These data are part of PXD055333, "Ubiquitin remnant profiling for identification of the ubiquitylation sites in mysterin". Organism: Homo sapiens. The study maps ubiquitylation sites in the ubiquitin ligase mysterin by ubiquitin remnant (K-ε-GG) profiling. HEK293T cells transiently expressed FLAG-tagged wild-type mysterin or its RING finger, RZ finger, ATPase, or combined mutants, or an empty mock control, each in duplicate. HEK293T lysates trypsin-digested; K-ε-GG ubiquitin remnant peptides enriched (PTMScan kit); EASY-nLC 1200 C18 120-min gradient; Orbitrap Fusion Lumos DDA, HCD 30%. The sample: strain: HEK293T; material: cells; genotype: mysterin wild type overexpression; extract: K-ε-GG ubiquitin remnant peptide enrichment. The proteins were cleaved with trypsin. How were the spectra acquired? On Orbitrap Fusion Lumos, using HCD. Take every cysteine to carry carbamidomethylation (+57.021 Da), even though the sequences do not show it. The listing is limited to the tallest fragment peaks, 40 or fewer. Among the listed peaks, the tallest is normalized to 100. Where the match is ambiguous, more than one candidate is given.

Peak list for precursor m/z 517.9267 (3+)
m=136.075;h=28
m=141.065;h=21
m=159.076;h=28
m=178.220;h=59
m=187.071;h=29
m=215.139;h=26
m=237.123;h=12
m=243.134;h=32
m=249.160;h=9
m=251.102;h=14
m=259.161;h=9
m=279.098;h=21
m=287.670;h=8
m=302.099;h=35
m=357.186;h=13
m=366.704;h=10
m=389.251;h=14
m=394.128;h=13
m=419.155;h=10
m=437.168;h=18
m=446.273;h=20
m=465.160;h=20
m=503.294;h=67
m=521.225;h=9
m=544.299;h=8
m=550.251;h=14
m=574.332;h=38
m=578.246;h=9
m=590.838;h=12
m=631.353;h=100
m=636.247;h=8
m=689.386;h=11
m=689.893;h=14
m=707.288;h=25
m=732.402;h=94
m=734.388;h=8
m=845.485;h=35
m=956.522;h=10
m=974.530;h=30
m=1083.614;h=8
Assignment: ADDYIEITGAGGK[+114.0429]K, fairly confident, 85%; else ADDYIEITGAGGKK[+114.0429], doubtful, 10%
PTMs: a diglycine remnant of ubiquitin on K13
Chemical formula: C66H106N18O25
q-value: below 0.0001
Protein's organism: Homo sapiens
Observed mass: 1550.758 Da
Residues the ladder does not order: A1-D2, K13-K14
Annotation for the first candidate:
m=136.075;h=28 = immonium Y
m=141.065;h=21 = none
m=159.076;h=28 = a2
m=178.220;h=59 = none
m=187.071;h=29 = b2
m=215.139;h=26 = int(IT)
m=237.123;h=12 = none
m=243.134;h=32 = int(IE)
m=249.160;h=9 = none
m=251.102;h=14 = int(DY-CO)
m=259.161;h=9 = none
m=279.098;h=21 = int(DY)
m=287.670;h=8 = y5++
m=302.099;h=35 = b3
m=357.186;h=13 = int(GGK[+114.0429])
m=366.704;h=10 = y7++
m=389.251;h=14 = y2
m=394.128;h=13 = int(DDY)
m=419.155;h=10 = none
m=437.168;h=18 = a4
m=446.273;h=20 = y3
m=465.160;h=20 = b4
m=503.294;h=67 = y4
m=521.225;h=9 = int(DYIE)
m=544.299;h=8 = none
m=550.251;h=14 = a5
m=574.332;h=38 = y5
m=578.246;h=9 = b5
m=590.838;h=12 = none
m=631.353;h=100 = y6
m=636.247;h=8 = none
m=689.386;h=11 = none
m=689.893;h=14 = none
m=707.288;h=25 = b6
m=732.402;h=94 = y7
m=734.388;h=8 = none
m=845.485;h=35 = y8
m=956.522;h=10 = y9-H2O
m=974.530;h=30 = y9
m=1083.614;h=8 = none